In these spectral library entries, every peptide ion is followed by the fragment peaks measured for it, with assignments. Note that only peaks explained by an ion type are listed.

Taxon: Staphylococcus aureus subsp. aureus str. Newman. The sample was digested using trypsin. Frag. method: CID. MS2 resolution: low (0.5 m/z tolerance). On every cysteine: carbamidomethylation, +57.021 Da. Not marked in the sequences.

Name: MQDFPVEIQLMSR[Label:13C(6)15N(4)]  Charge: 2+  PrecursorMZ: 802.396
260.04  0.042 b2
272.19  0.025 y2
375.20  0.174 b3
376.16  0.023 b3 M+1
403.17  0.047 y3
494.25  0.128 a4
505.25  0.041 b4-NH3
516.28  0.079 y4
522.20  0.124 b4
523.27  0.029 b4 M+1
541.98  0.037 y9++
644.48  0.122 y5
718.38  0.049 b6
737.10  0.050 y12++
757.54  0.108 y6
758.53  0.038 y6 M+1
847.54  0.034 b7
886.54  0.087 y7
887.53  0.031 y7 M+1
942.59  0.027 b8-H2O
960.63  0.061 b8
985.74  0.045 y8
986.70  0.020 y8 M+1
1082.67  1.000 y9
1083.65  0.344 y9 M+1
1088.49  0.039 b9
1201.63  0.026 b10
1229.80  0.109 y10
1230.75  0.030 y10 M+1
1332.75  0.020 b11
1344.78  0.180 y11
1345.76  0.098 y11 M+1
Match confidence: 99%

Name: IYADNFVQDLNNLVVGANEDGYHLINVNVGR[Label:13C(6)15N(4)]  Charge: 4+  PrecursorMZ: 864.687
668.67  0.086 y6
760.93  0.498 b13++
781.65  0.061 y7
797.57  0.090 y22+++
805.51  0.115 y14++ or b7-H2O
810.73  0.350 b14++
823.54  0.042 b7
841.03  0.251 y15++
869.53  0.124 y16++
919.01  1.000 y17++
924.03  0.055 b17++
968.66  0.431 y18++
1025.26  0.087 y19++
1082.09  0.148 y20++
1179.63  0.048 b10
Match confidence: 99%

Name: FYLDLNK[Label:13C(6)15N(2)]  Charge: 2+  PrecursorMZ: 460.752
136.01  0.021 Imm-Y
283.13  0.469 a2
311.12  0.247 b2
382.29  0.033 y3
424.23  0.038 b3
451.80  0.133 p-H2O++
497.32  0.116 y4
539.23  0.032 b4
610.43  1.000 y5
652.40  0.012 b5
766.46  0.015 b6
773.50  0.092 y6
Match confidence: 99%

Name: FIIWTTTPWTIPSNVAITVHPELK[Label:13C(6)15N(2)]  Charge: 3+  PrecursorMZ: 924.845
560.48  0.073 b4
661.49  0.095 b5
707.01  0.119 y13++
762.55  0.048 b6
831.66  0.118 y7
845.62  0.094 b7-H2O
907.50  0.082 y16++
944.72  0.041 y8
955.83  1.000 y17++
1006.39  0.456 y18++
1015.73  0.050 y9
1057.01  0.468 y19++
1107.19  0.367 y20++
1114.81  0.044 y10
1200.61  0.643 y21++
1257.10  0.130 y22++
1412.93  0.147 y13
1413.87  0.067 y13 M+1
Match confidence: 99%